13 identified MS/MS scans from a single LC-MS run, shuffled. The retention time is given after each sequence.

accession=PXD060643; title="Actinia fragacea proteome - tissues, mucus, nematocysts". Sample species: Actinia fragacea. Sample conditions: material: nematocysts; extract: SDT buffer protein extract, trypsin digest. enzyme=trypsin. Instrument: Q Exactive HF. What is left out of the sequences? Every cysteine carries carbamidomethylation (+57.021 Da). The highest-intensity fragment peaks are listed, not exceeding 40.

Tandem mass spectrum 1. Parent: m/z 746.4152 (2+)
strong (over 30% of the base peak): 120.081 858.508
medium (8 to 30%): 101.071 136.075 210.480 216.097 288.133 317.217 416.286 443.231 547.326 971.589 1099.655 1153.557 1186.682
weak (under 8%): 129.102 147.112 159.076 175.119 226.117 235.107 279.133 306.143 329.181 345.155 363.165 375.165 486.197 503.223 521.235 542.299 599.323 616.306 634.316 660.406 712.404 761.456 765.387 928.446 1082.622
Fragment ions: 147.112 (y1 +K), 317.217 (y3 +GL), 416.286 (y4 +V), 547.326 (y5 +M), 660.406 (y6 +L), 761.456 (y7 +T), 858.508 (y8 +P), 971.589 (y9 +L), 1099.655 (y10 +Q), 1186.682 (y11 +S), 159.076 (b2 +AS), 306.143 (b3 +F), 521.235 (b5 +SQ), 634.316 (b6 +L), 129.102 (y1-H2O), 1082.622 (y10-NH3), 288.133 (b3-H2O), 375.165 (b4-H2O), 503.223 (b5-H2O), 616.306 (b6-H2O), 216.097 (int(SQ)), 235.107 (int(SF)), 329.181 (int(SQL)), 345.155 (int(FSQ-H2O)), 363.165 (int(FSQ)), 443.231 (int(PTLM)), 542.299 (int(PTLMV)), 599.323 (int(PTLMVG)), 101.071 (immonium Q), 120.081 (immonium F)
Peptide call: ASFSQLPTLMVGLK [very high]
RT (min): 74.0

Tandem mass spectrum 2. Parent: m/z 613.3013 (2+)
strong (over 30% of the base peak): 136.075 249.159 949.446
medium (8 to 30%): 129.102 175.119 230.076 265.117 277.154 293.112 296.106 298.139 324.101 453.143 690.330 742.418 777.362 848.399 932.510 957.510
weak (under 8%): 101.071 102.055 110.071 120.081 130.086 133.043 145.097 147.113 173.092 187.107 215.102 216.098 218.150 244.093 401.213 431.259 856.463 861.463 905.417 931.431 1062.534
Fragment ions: 175.119 (y1 +R), 690.330 (y5), 777.362 (y6 +S), 848.399 (y7 +A), 949.446 (y8 +T), 1062.534 (y9 +I), 277.154 (b2 +YI), 931.431 (y8-H2O), 249.159 (a2), 145.097 (int(TA-CO)), 173.092 (int(TA)), 216.098 (int(SQ)), 101.071 (immonium Q), 136.075 (immonium Y)
Peptide call: YITASSQWNR [very high]
RT (min): 30.9

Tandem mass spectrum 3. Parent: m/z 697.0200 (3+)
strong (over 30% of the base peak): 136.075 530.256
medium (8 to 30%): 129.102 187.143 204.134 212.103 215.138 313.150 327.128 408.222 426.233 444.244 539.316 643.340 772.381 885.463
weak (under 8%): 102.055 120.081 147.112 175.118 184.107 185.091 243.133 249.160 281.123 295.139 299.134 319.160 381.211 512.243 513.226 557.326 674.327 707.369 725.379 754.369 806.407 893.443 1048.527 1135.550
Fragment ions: 147.112 (y1 +K), 204.134 (y2 +G), 319.160 (y3 +D), 530.256 (y5 +PN), 643.340 (y6 +I), 772.381 (y7 +E), 885.463 (y8 +I), 1048.527 (y9 +Y), 1135.550 (y10 +S), 444.244 (b5), 557.326 (b6 +L), 129.102 (y1-H2O), 512.243 (y5-H2O), 513.226 (y5-NH3), 754.369 (y7-H2O), 212.103 (b3-H2O), 313.150 (b4-H2O), 426.233 (b5-H2O), 539.316 (b6-H2O), 725.379 (b8-H2O), 187.143 (int(TL-CO)), 215.138 (int(TL)), 243.133 (int(IE)), 281.123 (int(PNS-H2O)), 299.134 (int(PNS)), 327.128 (int(PND)), 102.055 (immonium E), 136.075 (immonium Y)
Peptide call: GATTLLGEPNSYIEIPNDGK [very high]
RT (min): 65.1

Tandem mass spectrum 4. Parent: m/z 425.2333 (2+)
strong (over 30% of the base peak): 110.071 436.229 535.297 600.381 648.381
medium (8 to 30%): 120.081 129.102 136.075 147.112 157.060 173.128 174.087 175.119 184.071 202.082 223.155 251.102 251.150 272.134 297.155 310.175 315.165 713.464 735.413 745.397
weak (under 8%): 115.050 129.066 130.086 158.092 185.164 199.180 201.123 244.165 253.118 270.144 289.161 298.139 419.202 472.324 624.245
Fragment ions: 175.119 (y1 +R), 289.161 (y2 +N), 436.229 (y3 +F), 535.297 (y4 +V), 648.381 (y5 +I), 735.413 (y6 +S), 202.082 (b2 +NS), 315.165 (b3 +I), 158.092 (y1-NH3), 272.134 (y2-NH3), 419.202 (y3-NH3), 184.071 (b2-H2O), 297.155 (b3-H2O), 298.139 (b3-NH3), 174.087 (a2), 173.128 (int(SI-CO)), 201.123 (int(SI)), 120.081 (immonium F)
Peptide call: NSIVFNR [very high]
RT (min): 26.0

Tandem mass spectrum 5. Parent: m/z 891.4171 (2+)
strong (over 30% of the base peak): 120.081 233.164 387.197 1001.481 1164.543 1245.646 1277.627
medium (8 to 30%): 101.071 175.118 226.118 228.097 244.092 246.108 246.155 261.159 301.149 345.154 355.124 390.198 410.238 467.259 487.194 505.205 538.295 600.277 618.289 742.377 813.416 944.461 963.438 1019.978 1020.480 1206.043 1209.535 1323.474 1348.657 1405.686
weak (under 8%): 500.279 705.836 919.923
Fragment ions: 175.118 (y1 +R), 387.197 (y3 +PD), 500.279 (y4 +I), 742.377 (y6 +QN), 813.416 (y7 +A), 944.461 (y8 +M), 1001.481 (y9 +G), 1164.543 (y10 +Y), 1277.627 (y11 +I), 1348.657 (y12 +A), 1405.686 (y13 +G), 246.108 (b3 +TSG), 505.205 (b6 +MGA), 618.289 (b7 +I), 228.097 (b3-H2O), 487.194 (b6-H2O), 600.277 (b7-H2O), 101.071 (immonium Q)
Peptide call: TSGMGAIYGMAQNIPDR [very high]
RT (min): 60.5

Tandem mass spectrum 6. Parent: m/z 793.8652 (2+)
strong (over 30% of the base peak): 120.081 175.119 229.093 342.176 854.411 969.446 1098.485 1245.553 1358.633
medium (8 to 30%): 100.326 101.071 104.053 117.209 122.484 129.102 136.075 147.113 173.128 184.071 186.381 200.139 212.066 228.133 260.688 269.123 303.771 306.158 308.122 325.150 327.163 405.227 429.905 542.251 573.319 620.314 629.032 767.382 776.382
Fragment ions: 175.119 (y1 +R), 306.158 (y2 +M), 405.227 (y3 +V), 620.314 (y5 +SQ), 767.382 (y6 +F), 854.411 (y7 +S), 969.446 (y8 +D), 1098.485 (y9 +E), 1245.553 (y10 +F), 1358.633 (y11 +L), 229.093 (b2 +NN), 342.176 (b3 +L), 212.066 (b2-NH3), 325.150 (b3-NH3), 200.139 (int(NL-CO)), 228.133 (int(NL)), 101.071 (immonium Q), 104.053 (immonium M), 120.081 (immonium F)
Peptide call: NNLFEDSFSQVMR [very high]
RT (min): 70.8

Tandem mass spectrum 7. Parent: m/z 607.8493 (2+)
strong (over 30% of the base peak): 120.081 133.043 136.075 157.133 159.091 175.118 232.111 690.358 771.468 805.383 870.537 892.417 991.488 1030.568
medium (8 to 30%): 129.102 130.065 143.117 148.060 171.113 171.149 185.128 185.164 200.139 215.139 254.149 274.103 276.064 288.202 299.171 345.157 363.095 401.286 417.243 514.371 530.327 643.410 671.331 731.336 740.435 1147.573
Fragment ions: 175.118 (y1 +R), 288.202 (y2 +L), 401.286 (y3 +L), 514.371 (y4 +I), 643.410 (y5 +E), 771.468 (y6 +Q), 870.537 (y7 +V), 1030.568 (y8 +C), 185.128 (b2 +AI), 345.157 (b3 +C), 157.133 (a2), 133.043 (immonium C(cam))
Peptide call: AICVQEILLR [very high]
RT (min): 62.8

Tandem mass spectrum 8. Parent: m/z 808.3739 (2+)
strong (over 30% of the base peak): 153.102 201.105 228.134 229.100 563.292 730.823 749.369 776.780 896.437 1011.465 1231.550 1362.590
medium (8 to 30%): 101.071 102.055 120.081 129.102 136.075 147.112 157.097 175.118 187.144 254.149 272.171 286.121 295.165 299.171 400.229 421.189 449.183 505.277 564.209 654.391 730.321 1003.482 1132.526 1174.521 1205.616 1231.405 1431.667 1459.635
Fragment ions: 175.118 (y1 +R), 272.171 (y2 +P), 400.229 (y3 +Q), 563.292 (y4 +Y), 749.369 (y5 +W), 896.437 (y6 +F), 1011.465 (y7 +D), 1174.521 (y8 +Y), 1231.550 (y9 +G), 1362.590 (y10 +M), 1459.635 (y11 +P), 730.321 (y11(2+)), 157.097 (b2 +GV), 254.149 (b3 +P), 129.102 (a2), 201.105 (int(PM-CO)), 229.100 (int(PM)), 286.121 (int(PMG)), 449.183 (int(DFW)), 564.209 (int(PMGYD)), 101.071 (immonium Q), 120.081 (immonium F), 136.075 (immonium Y), 730.823 (y11(2+) 13C)
Peptide call: GVPMGYDFWYQPR [very high]
RT (min): 69.7

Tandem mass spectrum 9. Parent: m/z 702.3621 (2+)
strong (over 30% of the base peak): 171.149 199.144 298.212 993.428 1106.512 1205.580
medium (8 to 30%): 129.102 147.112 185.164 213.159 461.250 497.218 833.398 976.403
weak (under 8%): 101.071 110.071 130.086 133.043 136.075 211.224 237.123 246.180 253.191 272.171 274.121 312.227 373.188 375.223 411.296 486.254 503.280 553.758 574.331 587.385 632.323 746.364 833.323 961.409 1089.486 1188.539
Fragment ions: 147.112 (y1 +K), 246.180 (y2 +V), 375.223 (y3 +E), 503.280 (y4 +Q), 632.323 (y5 +E), 746.364 (y6 +N), 833.398 (y7 +S), 993.428 (y8 +C), 497.218 (y8(2+)), 1106.512 (y9 +I), 553.758 (y9(2+)), 1205.580 (y10 +V), 199.144 (b2 +VV), 298.212 (b3 +V), 411.296 (b4 +I), 129.102 (y1-H2O), 130.086 (y1-NH3), 486.254 (y4-NH3), 976.403 (y8-NH3), 1089.486 (y9-NH3), 171.149 (a2), 185.164 (int(VI-CO)), 213.159 (int(VI)), 274.121 (int(IC)), 312.227 (int(VVI)), 373.188 (int(VIC)), 101.071 (immonium Q), 133.043 (immonium C(cam))
Peptide call: VVVICSNEQEVK [very high]
RT (min): 29.5

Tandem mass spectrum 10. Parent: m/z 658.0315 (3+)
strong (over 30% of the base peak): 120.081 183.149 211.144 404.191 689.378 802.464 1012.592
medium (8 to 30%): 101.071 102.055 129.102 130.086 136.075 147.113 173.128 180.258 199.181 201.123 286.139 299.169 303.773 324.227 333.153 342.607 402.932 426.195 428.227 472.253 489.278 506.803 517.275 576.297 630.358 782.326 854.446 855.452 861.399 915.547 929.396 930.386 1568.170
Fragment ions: 147.113 (y1 +K), 576.297 (y5), 689.378 (y6 +L), 802.464 (y7 +I), 915.547 (y8 +I), 1012.592 (y9 +P), 506.803 (y9(2+)), 333.153 (b3 +FAN), 404.191 (b4 +A), 517.275 (b5 +I), 630.358 (b6 +I), 129.102 (y1-H2O), 130.086 (y1-NH3), 489.278 (a5), 183.149 (int(PI-CO)), 211.144 (int(PI)), 299.169 (int(NAI)), 324.227 (int(PII)), 102.055 (immonium E), 120.081 (immonium F)
Peptide call: FANAIIGTGDPIILNSEVK [very high]
RT (min): 70.2

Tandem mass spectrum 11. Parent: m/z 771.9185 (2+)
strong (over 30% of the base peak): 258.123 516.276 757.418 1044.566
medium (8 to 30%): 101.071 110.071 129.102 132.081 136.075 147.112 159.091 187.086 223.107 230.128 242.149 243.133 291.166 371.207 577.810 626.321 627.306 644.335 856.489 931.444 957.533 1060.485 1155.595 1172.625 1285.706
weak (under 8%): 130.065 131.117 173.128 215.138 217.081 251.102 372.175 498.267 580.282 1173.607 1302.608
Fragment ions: 147.112 (y1 +K), 291.166 (y3 +SG), 516.276 (y5 +PQ), 644.335 (y6 +Q), 757.418 (y7 +I), 856.489 (y8 +V), 957.533 (y9 +T), 1044.566 (y10 +S), 1172.625 (y11 +Q), 1285.706 (y12 +L), 258.123 (b2 +AW), 371.207 (b3 +L), 129.102 (y1-H2O), 498.267 (y5-H2O), 626.321 (y6-H2O), 627.306 (y6-NH3), 1155.595 (y11-NH3), 577.810 (y11-H2O(2+)), 230.128 (a2), 242.149 (int(LQ)), 101.071 (immonium Q), 159.091 (immonium W)
Peptide call: AWLQSTVIQPQSGK [very high]
Further peaks fit a co-eluting peptide: IEELEQELEQER/2 at m/z 772.87, with 243.133 (b2), 372.175 (b3), 931.444 (y7), 1060.485 (y8), 1302.608 (y10)
RT (min): 48.7

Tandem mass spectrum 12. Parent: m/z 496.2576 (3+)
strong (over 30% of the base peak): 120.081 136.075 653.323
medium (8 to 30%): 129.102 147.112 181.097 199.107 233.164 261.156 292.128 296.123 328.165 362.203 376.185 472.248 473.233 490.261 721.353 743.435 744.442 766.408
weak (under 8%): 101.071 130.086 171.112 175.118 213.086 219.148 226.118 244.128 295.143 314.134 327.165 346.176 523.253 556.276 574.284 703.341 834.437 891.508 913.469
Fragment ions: 147.112 (y1 +K), 362.203 (y3 +TN), 490.261 (y4 +Q), 653.323 (y5 +Y), 327.165 (y5(2+)), 766.408 (y6 +L), 913.469 (y7 +F), 261.156 (b2 +FL), 376.185 (b3 +D), 473.233 (b4 +P), 574.284 (b5 +T), 721.353 (b6 +F), 834.437 (b7 +L), 129.102 (y1-H2O), 130.086 (y1-NH3), 244.128 (y2-NH3), 472.248 (y4-H2O), 556.276 (b5-H2O), 703.341 (b6-H2O), 233.164 (a2), 171.112 (int(PT-CO)), 181.097 (int(PT-H2O)), 199.107 (int(PT)), 213.086 (int(DP)), 292.128 (int(YQ)), 296.123 (int(DPT-H2O)), 314.134 (int(DPT)), 328.165 (int(PTF-H2O)), 346.176 (int(PTF)), 101.071 (immonium Q), 120.081 (immonium F), 136.075 (immonium Y)
Peptide call: FLDPTFLYQTNK [very high]
RT (min): 65.9

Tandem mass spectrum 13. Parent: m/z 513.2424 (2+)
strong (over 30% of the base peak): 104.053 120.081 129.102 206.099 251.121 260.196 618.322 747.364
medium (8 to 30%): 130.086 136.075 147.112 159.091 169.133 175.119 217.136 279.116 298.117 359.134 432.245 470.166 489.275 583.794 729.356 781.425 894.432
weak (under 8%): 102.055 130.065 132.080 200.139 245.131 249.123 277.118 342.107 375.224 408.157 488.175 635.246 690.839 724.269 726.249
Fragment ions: 147.112 (y1 +K), 260.196 (y2 +I), 375.224 (y3 +D), 432.245 (y4 +G), 618.322 (y5 +W), 747.364 (y6 +E), 894.432 (y7 +F), 279.116 (b2 +MF), 408.157 (b3 +E), 129.102 (y1-H2O), 130.086 (y1-NH3), 729.356 (y6-H2O), 251.121 (a2), 249.123 (int(FE-CO)), 277.118 (int(FE)), 359.134 (int(WGD)), 488.175 (int(EWGD)), 102.055 (immonium E), 104.053 (immonium M), 120.081 (immonium F), 159.091 (immonium W)
Peptide call: MFEWGDIK [very high]
RT (min): 57.5